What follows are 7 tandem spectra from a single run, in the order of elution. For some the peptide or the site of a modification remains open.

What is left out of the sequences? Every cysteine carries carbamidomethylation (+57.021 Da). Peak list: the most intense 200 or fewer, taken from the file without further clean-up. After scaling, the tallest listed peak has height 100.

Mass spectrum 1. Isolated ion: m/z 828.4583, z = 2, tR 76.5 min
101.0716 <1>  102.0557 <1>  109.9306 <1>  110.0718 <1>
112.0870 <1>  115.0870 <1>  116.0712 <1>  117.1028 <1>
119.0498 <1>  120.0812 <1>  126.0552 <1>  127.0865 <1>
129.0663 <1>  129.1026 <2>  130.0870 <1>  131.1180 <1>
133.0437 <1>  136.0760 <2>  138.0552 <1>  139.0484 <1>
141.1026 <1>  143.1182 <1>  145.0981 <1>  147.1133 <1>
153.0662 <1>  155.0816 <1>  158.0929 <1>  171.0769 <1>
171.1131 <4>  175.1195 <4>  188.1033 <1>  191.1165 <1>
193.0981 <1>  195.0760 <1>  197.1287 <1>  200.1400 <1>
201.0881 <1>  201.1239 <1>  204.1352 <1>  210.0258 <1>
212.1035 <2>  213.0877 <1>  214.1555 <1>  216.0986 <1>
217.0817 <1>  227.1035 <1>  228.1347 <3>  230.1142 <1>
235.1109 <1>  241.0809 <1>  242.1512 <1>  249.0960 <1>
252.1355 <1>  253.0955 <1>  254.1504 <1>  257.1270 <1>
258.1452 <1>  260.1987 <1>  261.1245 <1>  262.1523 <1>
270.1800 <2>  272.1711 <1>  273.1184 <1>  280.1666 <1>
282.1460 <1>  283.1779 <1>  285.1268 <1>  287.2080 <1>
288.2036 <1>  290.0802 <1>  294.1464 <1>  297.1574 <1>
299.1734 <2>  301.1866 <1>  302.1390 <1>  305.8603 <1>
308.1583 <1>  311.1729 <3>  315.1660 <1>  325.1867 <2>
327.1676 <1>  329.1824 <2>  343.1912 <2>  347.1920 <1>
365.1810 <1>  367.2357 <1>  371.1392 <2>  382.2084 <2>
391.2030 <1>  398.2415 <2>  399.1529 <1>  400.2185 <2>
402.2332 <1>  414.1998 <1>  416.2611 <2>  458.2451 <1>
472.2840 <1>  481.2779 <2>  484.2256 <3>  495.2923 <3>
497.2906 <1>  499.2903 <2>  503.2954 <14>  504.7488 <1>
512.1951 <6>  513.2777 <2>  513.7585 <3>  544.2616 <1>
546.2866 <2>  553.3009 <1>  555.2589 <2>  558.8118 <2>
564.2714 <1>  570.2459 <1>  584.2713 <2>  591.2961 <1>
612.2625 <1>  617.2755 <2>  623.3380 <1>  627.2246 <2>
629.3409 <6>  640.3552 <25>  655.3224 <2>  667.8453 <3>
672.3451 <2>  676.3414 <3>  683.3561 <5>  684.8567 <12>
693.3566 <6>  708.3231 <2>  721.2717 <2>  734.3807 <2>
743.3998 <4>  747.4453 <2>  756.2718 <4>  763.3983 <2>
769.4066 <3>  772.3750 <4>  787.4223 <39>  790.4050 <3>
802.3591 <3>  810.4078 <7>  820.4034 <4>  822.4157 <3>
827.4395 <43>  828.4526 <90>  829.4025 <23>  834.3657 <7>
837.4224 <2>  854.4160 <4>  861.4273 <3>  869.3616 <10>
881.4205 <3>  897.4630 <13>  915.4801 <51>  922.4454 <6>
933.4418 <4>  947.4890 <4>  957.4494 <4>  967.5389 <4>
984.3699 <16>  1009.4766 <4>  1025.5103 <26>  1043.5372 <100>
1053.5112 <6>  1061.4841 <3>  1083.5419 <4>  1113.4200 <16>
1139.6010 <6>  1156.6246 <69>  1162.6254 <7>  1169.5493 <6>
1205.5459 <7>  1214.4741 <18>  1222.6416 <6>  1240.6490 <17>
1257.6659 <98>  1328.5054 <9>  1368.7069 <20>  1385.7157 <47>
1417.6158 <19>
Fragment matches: imm(Q) = 101.0716; imm(H) = 110.0718; imm(R-NH3) = 112.0870; imm(F) = 120.0812; GA internal = 129.0663; a2 = 143.1182; y1-NH3 = 158.0929; b2 = 171.1131; y1 = 175.1195; VQ-CO internal = 200.1400; QT-H2O internal = 212.1035; LQ-CO internal = 214.1555; SGA internal = 216.0986; VQ internal = 228.1347; QT internal = 230.1142; LQ internal = 242.1512; QQ internal = 257.1270; b3 = 270.1800; y2 = 288.2036; AVQ internal = 299.1734; VQT-H2O internal = 311.1729; VQT internal = 329.1824; b4 = 398.2415; AVQT internal = 400.2185; y4 = 416.2611; y8(2+) = 458.2451; b5-H2O = 481.2779; b5 = 499.2903; y5 = 503.2954; y9-NH3(2+) = 513.7585; y11(2+) = 629.3409; y6 = 640.3552; y12-NH3(2+) = 684.8567; y13-NH3(2+) = 734.3807; y7-H2O = 769.4066; y7 = 787.4223; y8-H2O = 897.4630; y8 = 915.4801; y9 = 1043.5372; y10-NH3 = 1139.6010; y10 = 1156.6246; b11-NH3 = 1222.6416; y11-NH3 = 1240.6490; y11 = 1257.6659; y12-NH3 = 1368.7069; y12 = 1385.7157
Peptide matches: {"VAVQTLQQFHSGAIR via the M+1 peak": "99%"}

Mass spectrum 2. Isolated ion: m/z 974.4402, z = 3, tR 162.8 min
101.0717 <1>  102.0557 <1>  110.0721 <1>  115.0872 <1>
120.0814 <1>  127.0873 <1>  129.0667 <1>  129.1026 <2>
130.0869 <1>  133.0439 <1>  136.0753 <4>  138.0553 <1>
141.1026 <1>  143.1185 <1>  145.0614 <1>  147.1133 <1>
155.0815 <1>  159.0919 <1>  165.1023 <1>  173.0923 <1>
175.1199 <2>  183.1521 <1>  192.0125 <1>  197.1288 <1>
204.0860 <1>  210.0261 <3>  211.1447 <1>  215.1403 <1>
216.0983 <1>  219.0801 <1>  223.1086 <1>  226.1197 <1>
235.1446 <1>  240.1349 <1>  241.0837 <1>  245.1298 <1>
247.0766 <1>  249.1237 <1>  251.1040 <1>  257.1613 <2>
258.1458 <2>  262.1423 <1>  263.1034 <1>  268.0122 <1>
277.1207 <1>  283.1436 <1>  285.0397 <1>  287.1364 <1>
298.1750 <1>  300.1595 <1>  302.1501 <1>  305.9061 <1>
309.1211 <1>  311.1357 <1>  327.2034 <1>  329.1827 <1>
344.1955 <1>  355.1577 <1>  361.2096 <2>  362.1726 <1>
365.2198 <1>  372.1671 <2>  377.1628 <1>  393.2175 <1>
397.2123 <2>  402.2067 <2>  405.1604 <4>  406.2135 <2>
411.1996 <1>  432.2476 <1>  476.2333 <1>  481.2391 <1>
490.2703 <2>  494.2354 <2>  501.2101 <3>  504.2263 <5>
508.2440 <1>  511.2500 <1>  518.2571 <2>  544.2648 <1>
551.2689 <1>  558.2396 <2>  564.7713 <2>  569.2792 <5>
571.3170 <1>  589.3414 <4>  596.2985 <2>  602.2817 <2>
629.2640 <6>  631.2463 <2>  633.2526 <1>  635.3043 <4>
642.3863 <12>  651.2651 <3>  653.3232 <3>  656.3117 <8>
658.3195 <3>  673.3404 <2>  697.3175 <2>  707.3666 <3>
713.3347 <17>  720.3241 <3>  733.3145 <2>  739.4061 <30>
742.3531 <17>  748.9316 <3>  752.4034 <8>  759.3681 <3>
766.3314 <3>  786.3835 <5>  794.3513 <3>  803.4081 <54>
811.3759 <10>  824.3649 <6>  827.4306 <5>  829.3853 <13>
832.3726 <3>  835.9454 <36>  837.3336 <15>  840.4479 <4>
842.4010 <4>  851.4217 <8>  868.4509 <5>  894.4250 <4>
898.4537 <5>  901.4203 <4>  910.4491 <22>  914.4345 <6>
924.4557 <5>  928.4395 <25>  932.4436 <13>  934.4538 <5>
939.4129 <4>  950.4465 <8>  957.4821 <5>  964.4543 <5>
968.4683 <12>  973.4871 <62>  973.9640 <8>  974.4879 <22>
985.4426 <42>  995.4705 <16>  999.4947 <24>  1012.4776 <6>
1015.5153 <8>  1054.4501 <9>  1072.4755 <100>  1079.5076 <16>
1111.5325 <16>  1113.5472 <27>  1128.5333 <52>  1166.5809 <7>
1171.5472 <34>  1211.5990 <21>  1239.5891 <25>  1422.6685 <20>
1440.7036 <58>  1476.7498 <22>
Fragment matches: imm(Q) = 101.0717; imm(E) = 102.0557; imm(F) = 120.0814; y1-H2O = 129.1026; y1-NH3 = 130.0869; imm(Y) = 136.0753; y1 = 147.1133; b2-NH3 = 211.1447; y2-H2O = 257.1613; y2-NH3 = 258.1458; DFV internal = 362.1726; y3 = 406.2135; b8-NH3(2+) = 476.2333; b4 = 490.2703; y4-H2O = 551.2689; y4 = 569.2792; b5 = 589.3414; y5 = 656.3117; y6 = 713.3347; b6 = 752.4034; y7-NH3 = 824.3649; y15-H2O(2+) = 832.3726; y8 = 928.4395; y17-H2O(2+) = 939.4129; b8 = 968.4683; y9 = 985.4426; y10 = 1072.4755; y11 = 1171.5472; a11 = 1211.5990; b11 = 1239.5891
Peptide matches: {"VKDFVYSEGVDMESYVSGSQGSYMQK via the M+1 peak": "90%"}

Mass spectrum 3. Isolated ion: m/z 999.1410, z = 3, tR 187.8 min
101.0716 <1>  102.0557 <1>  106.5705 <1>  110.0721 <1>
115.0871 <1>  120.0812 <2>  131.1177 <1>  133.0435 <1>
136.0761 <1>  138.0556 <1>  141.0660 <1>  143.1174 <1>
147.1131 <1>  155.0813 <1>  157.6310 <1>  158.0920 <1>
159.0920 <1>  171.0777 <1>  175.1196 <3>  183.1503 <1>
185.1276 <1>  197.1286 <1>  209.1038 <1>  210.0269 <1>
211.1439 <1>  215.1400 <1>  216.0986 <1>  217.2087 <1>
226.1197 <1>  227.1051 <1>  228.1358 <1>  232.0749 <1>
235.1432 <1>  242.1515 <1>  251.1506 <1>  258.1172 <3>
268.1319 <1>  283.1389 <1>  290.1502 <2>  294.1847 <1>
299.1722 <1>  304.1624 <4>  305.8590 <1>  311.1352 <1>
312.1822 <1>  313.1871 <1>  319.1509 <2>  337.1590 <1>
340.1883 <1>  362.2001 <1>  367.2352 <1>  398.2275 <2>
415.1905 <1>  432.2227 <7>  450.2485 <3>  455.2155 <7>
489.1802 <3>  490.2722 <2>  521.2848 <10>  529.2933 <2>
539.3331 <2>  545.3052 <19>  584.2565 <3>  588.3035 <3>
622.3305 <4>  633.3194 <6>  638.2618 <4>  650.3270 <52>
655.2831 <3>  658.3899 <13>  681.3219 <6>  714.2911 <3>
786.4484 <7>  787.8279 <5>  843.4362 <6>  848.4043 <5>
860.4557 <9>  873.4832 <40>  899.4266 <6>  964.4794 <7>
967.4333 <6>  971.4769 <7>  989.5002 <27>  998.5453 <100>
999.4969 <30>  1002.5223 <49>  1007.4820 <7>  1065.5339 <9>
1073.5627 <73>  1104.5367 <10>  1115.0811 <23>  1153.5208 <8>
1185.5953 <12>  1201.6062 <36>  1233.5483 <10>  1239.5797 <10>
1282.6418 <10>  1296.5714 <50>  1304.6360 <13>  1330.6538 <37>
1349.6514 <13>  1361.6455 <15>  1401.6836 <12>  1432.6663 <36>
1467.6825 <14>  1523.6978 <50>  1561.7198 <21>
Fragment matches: imm(Q) = 101.0716; imm(E) = 102.0557; imm(H) = 110.0721; imm(C(cam)) = 133.0435; y1-NH3 = 158.0920; y1 = 175.1196; PL-CO internal = 183.1503; LA internal = 185.1276; b2 = 209.1038; PL internal = 211.1439; SQ internal = 216.0986; EP internal = 227.1051; AC internal = 232.0749; QL internal = 242.1515; y2 = 304.1624; AQL internal = 313.1871; b3-H2O = 319.1509; b3 = 337.1590; EPL internal = 340.1883; y3-NH3 = 415.1905; y3 = 432.2227; b4 = 450.2485; PLED internal = 455.2155; CAEQ internal = 489.1802; b5 = 521.2848; y4 = 545.3052; PLEDE internal = 584.2565; a6 = 622.3305; b6 = 650.3270; y5 = 658.3899; b13(2+) = 681.3219; y6 = 786.4484; b8-NH3 = 843.4362; b8 = 860.4557; y7 = 873.4832; b9 = 989.5002; y8 = 1002.5223; y9 = 1073.5627; b10 = 1104.5367; y10 = 1201.6062; b12 = 1304.6360; y11 = 1330.6538; b13 = 1361.6455; y12 = 1401.6836; b14 = 1432.6663; y13 = 1561.7198
Peptide matches: {"HAQLAEPLEDEAGACAEQAESQILQER via the M+2 peak": "99%"}

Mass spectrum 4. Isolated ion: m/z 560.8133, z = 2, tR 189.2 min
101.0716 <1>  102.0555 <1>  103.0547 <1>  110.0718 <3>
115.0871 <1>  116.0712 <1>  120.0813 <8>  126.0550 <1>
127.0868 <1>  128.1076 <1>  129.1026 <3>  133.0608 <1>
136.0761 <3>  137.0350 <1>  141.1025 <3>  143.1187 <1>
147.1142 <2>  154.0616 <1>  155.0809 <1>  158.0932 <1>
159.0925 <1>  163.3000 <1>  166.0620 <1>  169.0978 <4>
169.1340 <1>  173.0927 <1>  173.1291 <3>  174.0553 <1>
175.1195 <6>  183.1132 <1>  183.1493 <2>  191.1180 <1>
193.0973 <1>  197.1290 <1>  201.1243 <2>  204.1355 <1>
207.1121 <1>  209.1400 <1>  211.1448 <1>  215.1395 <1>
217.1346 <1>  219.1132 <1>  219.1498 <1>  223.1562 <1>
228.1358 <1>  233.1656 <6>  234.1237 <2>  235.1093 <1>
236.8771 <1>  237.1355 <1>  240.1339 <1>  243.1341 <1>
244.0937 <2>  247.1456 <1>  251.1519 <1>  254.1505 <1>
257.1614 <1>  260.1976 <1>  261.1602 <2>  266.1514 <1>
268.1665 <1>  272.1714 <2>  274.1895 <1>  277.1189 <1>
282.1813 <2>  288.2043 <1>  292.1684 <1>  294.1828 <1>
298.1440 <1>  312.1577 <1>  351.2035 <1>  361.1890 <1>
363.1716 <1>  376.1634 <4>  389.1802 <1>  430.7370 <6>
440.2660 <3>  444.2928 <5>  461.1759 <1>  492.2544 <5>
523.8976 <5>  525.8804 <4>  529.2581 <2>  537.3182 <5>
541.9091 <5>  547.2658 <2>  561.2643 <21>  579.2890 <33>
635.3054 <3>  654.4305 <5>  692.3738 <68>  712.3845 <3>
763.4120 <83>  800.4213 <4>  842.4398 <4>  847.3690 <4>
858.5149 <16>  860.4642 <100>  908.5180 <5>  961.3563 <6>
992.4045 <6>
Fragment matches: imm(F) = 120.0813; PA-CO internal = 141.1025; y1-NH3 = 158.0932; imm(W) = 159.0925; PA internal = 169.0978; LS-CO internal = 173.1291; y1 = 175.1195; LS-H2O internal = 183.1132; LS internal = 201.1243; a2 = 233.1656; b2 = 261.1602; PAL internal = 282.1813; y2-NH3 = 376.1634; y7(2+) = 430.7370; y3 = 492.2544; y4 = 579.2890; y5 = 692.3738; y6 = 763.4120; y7 = 860.4642
Peptide matches: {"LFPALSVW[Dioxidation]R": "90%"}

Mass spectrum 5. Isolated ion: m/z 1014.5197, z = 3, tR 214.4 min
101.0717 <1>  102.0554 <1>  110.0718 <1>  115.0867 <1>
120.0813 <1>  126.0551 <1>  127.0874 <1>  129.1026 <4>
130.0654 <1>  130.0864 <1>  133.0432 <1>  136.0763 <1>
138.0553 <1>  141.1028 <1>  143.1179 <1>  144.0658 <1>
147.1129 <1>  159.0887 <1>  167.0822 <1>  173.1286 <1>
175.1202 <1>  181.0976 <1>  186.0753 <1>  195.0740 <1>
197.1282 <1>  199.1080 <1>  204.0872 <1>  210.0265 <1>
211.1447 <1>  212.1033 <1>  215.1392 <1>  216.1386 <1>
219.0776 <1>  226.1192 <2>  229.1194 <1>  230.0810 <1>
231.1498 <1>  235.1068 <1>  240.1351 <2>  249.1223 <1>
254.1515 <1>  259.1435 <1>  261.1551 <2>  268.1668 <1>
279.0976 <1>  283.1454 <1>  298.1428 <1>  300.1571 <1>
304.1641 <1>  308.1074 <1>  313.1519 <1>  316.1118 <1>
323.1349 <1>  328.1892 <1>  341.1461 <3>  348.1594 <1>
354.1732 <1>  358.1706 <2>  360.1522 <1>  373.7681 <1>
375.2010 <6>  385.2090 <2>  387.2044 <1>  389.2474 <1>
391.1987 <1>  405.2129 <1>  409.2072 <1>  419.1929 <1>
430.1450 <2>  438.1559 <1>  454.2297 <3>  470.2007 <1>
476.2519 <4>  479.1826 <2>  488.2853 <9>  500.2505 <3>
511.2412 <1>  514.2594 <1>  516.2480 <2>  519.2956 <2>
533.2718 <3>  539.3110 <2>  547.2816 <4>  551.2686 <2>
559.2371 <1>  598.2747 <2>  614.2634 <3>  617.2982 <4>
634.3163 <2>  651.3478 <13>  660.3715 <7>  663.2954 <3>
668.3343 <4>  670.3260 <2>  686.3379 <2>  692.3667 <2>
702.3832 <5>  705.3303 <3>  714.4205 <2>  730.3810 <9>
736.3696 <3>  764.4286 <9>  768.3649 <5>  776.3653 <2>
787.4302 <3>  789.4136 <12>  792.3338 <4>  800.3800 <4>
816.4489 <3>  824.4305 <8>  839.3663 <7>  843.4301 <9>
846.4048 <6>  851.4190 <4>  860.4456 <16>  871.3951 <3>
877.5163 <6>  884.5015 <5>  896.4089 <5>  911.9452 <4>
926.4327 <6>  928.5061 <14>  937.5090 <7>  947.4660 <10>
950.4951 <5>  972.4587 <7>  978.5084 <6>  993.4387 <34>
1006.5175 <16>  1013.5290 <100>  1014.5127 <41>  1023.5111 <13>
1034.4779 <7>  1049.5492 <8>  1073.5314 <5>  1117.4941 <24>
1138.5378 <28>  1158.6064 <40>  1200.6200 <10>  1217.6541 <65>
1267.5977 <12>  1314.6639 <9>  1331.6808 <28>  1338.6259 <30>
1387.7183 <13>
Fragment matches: imm(E) = 102.0554; imm(F) = 120.0813; y1-H2O = 129.1026; y1-NH3 = 130.0864; imm(Y) = 136.0763; y1 = 147.1129; NP internal = 212.1033; AY internal = 235.1068; b2-NH3 = 259.1435; y2 = 261.1551; YD internal = 279.0976; DEA internal = 316.1118; PNE-H2O internal = 323.1349; PNE internal = 341.1461; y3-NH3 = 358.1706; y3 = 375.2010; EAAL internal = 385.2090; b3-H2O = 387.2044; YLN internal = 391.1987; b3 = 405.2129; FEAA internal = 419.1929; PNEI internal = 454.2297; b4 = 476.2519; y4 = 488.2853; a5 = 519.2956; b5 = 547.2816; y5-NH3 = 634.3163; y5 = 651.3478; b6 = 660.3715; PNEILY internal = 730.3810; y6 = 764.4286; b7 = 789.4136; b8-NH3 = 843.4301; b15-NH3(2+) = 846.4048; b8 = 860.4456; y7 = 877.5163; b16(2+) = 911.9452; b9 = 1023.5111; b10 = 1138.5378; y10-NH3 = 1200.6200; y10 = 1217.6541; b11 = 1267.5977; y11-NH3 = 1314.6639; y11 = 1331.6808; b12 = 1338.6259
Peptide matches: {"KFEAALEAYDEAIEKNPNEILYLNNK via the M+2 peak": "99%"}

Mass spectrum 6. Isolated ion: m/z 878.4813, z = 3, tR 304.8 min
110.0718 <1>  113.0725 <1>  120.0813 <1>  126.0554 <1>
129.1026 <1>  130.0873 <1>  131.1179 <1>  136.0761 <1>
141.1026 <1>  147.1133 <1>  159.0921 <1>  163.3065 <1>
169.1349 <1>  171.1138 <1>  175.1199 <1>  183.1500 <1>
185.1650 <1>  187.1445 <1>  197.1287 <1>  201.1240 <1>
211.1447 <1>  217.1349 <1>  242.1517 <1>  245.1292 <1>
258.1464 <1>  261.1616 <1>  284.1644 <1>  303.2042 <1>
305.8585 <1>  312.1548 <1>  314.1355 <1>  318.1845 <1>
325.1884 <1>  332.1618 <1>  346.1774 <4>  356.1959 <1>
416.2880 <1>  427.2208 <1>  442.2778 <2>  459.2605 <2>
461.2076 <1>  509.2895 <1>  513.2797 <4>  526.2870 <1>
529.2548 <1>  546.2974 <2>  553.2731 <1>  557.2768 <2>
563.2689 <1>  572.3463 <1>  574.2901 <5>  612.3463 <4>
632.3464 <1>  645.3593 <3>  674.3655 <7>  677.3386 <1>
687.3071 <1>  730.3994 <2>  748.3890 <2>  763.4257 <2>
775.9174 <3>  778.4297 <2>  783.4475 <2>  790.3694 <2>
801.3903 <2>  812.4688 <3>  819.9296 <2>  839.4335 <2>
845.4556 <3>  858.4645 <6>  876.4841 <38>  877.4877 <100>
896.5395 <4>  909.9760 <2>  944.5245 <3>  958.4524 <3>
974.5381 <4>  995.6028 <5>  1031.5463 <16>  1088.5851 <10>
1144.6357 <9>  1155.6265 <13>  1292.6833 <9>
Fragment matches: imm(H) = 110.0718; imm(F) = 120.0813; a2 = 171.1138; y1 = 175.1199; a3 = 318.1845; NLP internal = 325.1884; b3 = 346.1774; y4 = 442.2778; b4 = 459.2605; b5 = 572.3463; y20(3+) = 763.4257; y7 = 783.4475; b14(2+) = 819.9296; y15(2+) = 845.4556; y8 = 896.5395; y16(2+) = 909.9760; b8 = 944.5245; y9 = 995.6028; y18(2+) = 1031.5463; y20(2+) = 1144.6357; y10 = 1155.6265; y11 = 1292.6833
Peptide matches: {"[Formyl]-GLFLIDKEGVLQHCVINNLPLGR": "80%"}

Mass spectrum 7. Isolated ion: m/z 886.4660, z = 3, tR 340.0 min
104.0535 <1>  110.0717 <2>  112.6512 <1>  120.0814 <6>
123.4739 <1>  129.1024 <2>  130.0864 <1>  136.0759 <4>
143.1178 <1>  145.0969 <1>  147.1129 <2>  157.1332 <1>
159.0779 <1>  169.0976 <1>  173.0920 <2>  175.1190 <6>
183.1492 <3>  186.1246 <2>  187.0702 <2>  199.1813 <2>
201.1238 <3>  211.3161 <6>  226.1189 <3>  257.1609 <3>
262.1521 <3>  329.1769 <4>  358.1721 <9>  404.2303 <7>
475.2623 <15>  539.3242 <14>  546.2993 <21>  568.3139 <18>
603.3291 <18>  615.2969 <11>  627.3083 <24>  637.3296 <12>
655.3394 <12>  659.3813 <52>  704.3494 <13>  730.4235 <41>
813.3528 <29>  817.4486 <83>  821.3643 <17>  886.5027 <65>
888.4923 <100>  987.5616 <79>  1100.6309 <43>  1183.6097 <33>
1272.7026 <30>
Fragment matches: imm(M) = 104.0535; TA-CO internal = 145.0969; GT internal = 159.0779; TA internal = 173.0920; y1 = 175.1190; LS internal = 201.1238; y2 = 262.1521; b4 = 358.1721; y4 = 404.2303; y5 = 475.2623; y6 = 546.2993; b6 = 568.3139; b7-H2O = 637.3296; b7 = 655.3394; y7 = 659.3813; y8 = 730.4235; y9 = 817.4486; y10 = 888.4923; y11 = 987.5616; y12 = 1100.6309; y14 = 1272.7026
Peptide matches: {"AQGTPLSPSSQQAMTALVASALAAAASR via the M+1 peak": "99%"}

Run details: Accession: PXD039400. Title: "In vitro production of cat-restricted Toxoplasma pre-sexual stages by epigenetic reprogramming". Species listed for the study: Homo sapiens and Toxoplasma gondii RH. Sample details: strain: RH AP2XII-1 mAID / AP2XI-2 mAID; material: infected human foreskin fibroblast cells; genotype: AP2XII-1 and AP2XI-2 conditional double knockdown (auxin-inducible degron); treatment: indole-3-acetic acid (AP2 depletion); time: 48 h; medium: DMEM with 10% fetal bovine serum. Enzyme: trypsin. The instrument was Q Exactive HF.